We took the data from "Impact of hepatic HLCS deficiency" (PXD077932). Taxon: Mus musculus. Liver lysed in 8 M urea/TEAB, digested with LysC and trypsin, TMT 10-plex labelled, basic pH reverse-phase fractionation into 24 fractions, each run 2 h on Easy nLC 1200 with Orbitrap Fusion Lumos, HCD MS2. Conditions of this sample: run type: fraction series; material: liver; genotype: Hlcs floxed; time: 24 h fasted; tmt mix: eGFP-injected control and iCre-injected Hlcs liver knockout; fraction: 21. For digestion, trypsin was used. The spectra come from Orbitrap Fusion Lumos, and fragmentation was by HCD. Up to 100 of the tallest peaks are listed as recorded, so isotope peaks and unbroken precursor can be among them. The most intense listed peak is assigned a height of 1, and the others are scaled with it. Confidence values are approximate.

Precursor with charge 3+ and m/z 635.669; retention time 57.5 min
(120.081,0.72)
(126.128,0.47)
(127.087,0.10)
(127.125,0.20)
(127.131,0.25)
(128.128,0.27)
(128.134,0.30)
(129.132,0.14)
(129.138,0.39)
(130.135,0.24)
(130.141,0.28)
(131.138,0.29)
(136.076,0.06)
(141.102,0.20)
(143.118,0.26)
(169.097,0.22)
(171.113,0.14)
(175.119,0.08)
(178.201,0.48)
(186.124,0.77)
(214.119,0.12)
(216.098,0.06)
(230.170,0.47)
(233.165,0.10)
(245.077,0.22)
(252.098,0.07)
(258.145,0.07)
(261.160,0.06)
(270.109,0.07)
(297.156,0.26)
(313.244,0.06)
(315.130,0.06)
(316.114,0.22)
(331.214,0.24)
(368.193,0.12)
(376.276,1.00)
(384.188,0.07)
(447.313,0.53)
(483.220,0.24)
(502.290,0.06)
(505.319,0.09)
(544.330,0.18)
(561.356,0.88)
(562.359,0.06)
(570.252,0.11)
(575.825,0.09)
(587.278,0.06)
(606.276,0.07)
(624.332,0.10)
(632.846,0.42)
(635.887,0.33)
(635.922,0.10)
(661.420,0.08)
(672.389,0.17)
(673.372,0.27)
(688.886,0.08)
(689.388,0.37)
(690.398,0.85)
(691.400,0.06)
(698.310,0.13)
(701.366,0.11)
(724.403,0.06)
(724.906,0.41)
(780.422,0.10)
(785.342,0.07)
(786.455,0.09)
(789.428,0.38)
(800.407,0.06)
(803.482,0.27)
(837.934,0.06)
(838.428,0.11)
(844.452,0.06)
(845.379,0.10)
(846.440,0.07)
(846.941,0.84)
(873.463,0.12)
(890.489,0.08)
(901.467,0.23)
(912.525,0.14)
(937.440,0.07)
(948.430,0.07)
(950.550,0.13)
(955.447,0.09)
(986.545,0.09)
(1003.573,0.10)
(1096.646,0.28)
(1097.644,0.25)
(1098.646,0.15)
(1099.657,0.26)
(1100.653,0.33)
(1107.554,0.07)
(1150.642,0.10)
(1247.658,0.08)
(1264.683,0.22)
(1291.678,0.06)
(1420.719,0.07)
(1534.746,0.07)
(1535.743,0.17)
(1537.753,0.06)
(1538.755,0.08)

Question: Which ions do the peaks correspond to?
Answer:
- y(1), 376.276
- y(3), 561.356
- y(4), 690.398
- immonium F, 120.081
- y(2), 447.313
- reporter, 126.128
- intact tag, 230.170
- reporter, 129.138
- reporter, 128.134
- reporter, 131.138
- reporter, 130.141
- y(5), 803.482
- reporter, 128.128
- y(4)-NH3, 673.372
- PAQ internal, 297.156
- a(2), 143.118
- reporter, 127.131
- PAQAD internal, 483.220
- reporter, 130.135
- reporter, 127.125
- y(3)-NH3, 544.330
- y(4)-H2O, 672.389
- b(2), 171.113
- reporter, 129.132
- y(6), 950.550
- PAQA internal, 368.193
- PAQADS internal, 570.252
- y(5)-NH3, 786.455
- b(10), 955.447
- b(3), 258.145
- b(10)-H2O, 937.440
- SPAQ internal, 384.188
- y(3) isotope, 562.359
- y(4) isotope, 691.400
- QAD internal, 315.130

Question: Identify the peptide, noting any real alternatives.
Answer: GLSPAQADSQFLENAK(tmt) [99%]

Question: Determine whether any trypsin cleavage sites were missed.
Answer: Zero missed sites.

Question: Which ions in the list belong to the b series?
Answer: b2, b3 and b10.

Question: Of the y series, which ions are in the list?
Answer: y1, y2, y3, y4, y5 and y6.

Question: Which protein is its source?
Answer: Band 4.1-like protein 2 (Epb41l2, O70318), residues 377 to 392.